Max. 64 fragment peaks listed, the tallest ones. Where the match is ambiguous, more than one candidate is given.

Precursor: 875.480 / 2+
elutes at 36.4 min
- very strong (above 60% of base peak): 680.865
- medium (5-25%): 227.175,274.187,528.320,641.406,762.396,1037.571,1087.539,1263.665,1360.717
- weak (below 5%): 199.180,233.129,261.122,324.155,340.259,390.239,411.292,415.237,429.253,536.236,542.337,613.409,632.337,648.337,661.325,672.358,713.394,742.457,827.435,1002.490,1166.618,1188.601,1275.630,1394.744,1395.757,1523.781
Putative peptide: ILYPPEPLNPINDVR 0.99
Mods: none
Chemical formula: C81H128N20O23
Calculated monoisotopic mass: 1748.9461 Da
Backbone bonds with an ion: 7 of 14
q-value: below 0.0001
Organism: Ferrimicrobium acidiphilum
Ion assignments: 274.187 = y2, 827.435 = y7, 1166.618 = y10, 1263.665 = y11, 632.337 = y11++, 1360.717 = y12, 680.865 = y12++, 1523.781 = y13, 762.396 = y13++, 227.175 = b2, 390.239 = b3, 1037.571 = b9, 199.180 = a2, 233.129 = internal YP-CO, 261.122 = internal YP, 324.155 = internal PPE, 648.337 = internal PPEPLN

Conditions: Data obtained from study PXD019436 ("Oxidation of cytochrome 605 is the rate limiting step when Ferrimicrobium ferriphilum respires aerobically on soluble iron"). The sample analysed here came from Ferrimicrobium acidiphilum DSM 19497. Sample conditions: strain: DSM 19497; material: cells. The protease here was trypsin. Run on Orbitrap Fusion, fragmented with HCD.